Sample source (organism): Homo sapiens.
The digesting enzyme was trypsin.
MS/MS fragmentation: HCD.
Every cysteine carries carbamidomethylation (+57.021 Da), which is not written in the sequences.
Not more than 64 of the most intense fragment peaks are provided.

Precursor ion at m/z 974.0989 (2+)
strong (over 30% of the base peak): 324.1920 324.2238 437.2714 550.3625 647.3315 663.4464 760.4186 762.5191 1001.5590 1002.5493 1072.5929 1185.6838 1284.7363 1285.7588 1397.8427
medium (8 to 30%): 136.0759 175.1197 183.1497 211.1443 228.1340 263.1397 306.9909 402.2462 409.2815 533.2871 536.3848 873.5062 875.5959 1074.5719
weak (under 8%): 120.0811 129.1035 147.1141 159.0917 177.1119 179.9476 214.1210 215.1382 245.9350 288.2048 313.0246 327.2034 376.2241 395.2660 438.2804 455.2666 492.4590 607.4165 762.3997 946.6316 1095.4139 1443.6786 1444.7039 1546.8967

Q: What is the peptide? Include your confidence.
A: [Acetyl]-LAPLLLVLAQLINMNLR - 0.99

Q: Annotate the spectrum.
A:
* 175.1197 = y(1)
* 288.2048 = y(2)
* 402.2462 = y(3)
* 533.2871 = y(4)
* 647.3315 = y(5)
* 760.4186 = y(6)
* 873.5062 = y(7)
* 1001.5590 = y(8)
* 1072.5929 = y(9)
* 1185.6838 = y(10)
* 1284.7363 = y(11)
* 1397.8427 = y(12)
* 324.1920 = b(3)
* 437.2714 = b(4)
* 550.3625 = b(5)
* 663.4464 = b(6)
* 762.5191 = b(7)
* 875.5959 = b(8)
* 946.6316 = b(9)
* 409.2815 = a(4)
* 183.1497 = PL-CO internal
* 211.1443 = PL internal
* 228.1340 = IN internal
* 395.2660 = APLL internal
* 536.3848 = PLLLV internal

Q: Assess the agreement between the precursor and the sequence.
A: Taking 974.0948 as the calculated m/z, the error equals +4.2 ppm.

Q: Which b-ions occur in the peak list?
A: b3, b4, b5, b6, b7, b8 and b9.

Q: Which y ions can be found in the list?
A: y1, y2, y3, y4, y5, y6, y7, y8, y9, y10, y11 and y12.

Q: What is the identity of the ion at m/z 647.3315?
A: That's y(5) at m/z 647.3315, in other words the last 5 residues (NMNLR), charge 1+.